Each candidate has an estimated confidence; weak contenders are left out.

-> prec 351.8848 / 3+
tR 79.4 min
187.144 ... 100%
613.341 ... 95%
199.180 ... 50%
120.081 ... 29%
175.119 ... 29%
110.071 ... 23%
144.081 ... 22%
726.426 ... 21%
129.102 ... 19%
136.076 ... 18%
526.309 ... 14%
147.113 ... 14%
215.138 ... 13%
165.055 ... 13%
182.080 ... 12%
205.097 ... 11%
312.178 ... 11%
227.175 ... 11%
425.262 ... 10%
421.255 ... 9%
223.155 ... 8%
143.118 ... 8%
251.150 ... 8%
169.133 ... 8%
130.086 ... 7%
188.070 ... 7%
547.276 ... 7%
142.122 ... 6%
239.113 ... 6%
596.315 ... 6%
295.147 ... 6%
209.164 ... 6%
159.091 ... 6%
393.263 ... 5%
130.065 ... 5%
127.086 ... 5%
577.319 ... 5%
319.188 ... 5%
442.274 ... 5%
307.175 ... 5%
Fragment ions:
175.119	y(1) +R
312.178	y(2) +H
425.262	y(3) +L
526.309	y(4) +T
613.341	y(5) +S
307.175	y(5)^2
726.426	y(6) +I
215.138	b(2) +TL
596.315	y(5)-NH3
187.144	a(2)
199.180	internal-LL-CO
223.155	internal-LH-CO
227.175	internal-LL
251.150	internal-LH
110.071	imm H
Matches:
1. TLLISTLHR (fairly confident, 90%)
2. KKAIHLSEK (doubtful, 5%)
Another sequence also explains some of the peaks.
PTMs: none; Theoretical neutral mass: 1052.6342 Da; Error: -1.6 ppm; Intensity explained: 62%; Precursor neutral mass: 1052.633 Da; Order not shown by the fragments: T1-L2

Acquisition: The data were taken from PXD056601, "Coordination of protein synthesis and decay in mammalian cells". Taxon: Mus musculus. Proteins were digested with trypsin. For these measurements the instrument was Orbitrap Exploris 480 and fragmentation was done by HCD.